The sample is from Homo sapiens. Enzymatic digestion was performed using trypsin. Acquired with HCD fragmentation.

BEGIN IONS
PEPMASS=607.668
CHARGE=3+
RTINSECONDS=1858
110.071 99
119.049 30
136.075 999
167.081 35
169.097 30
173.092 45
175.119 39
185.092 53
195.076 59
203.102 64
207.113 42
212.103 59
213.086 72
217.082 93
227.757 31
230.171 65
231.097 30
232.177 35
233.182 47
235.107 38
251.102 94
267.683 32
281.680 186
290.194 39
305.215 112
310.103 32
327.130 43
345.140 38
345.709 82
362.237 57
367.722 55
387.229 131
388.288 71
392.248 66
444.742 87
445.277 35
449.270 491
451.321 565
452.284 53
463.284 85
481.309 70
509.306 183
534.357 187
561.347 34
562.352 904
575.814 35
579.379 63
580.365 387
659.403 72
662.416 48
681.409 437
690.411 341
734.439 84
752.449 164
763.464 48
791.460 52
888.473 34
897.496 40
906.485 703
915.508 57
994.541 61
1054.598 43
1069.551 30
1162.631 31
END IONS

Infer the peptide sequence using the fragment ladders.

At charge 3+, a precursor m/z of 607.668 gives a neutral mass of 1819.982 Da.

y series, read from the C-terminus, starting from water plus a proton (19.018):
y1 451.321: +432.303 = K(+304.21)
y2 580.365: +129.044 = E
y3 681.409: +101.044 = T
y4 752.449: +71.040 = A
y5 915.508: +163.059 = Y
What remains between the final y ion and the whole peptide (MH+)? 905.48 = a stretch of undetermined residues

b series, reading in from the N-terminus, initial value a proton (1.007):
b1 392.248: +391.241 = S with the terminal +304.21
b2 449.270: +57.022 = G
b3 562.352: +113.082 = L/I
b4 690.411: +128.059 = Q
b5 791.460: +101.049 = T
b6 906.485: +115.025 = D
b7 1069.551: +163.066 = Y

Answer: the peptide is (+304.21)-SGLQTDYATEK(+304.21), with calculated mass 1819.981 Da. Caveat: nothing in these steps tells L from I.

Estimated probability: 99%
Explained peaks: 136.075: imm Y, 173.092: int AT, 203.102: int TE-CO, 207.113: int YA-CO, 213.086: int TE-H2O, 217.082: int TD, 231.097: int TE, 235.107: int YA, 281.680: y2-H2O++, 305.215: cleaved tag, 327.130: int QTD-H2O, 345.140: int QTD, 367.722: y4-H2O++, 392.248: b1, 449.270: b2, 451.321: y1, 534.357: a3, 562.352: b3, 580.365: y2, 662.416: a4, 681.409: y3, 690.411: b4, 734.439: y4-H2O, 752.449: y4, 763.464: a5, 791.460: b5, 888.473: b6-H2O, 897.496: y5-H2O, 906.485: b6, 915.508: y5, 1069.551: b7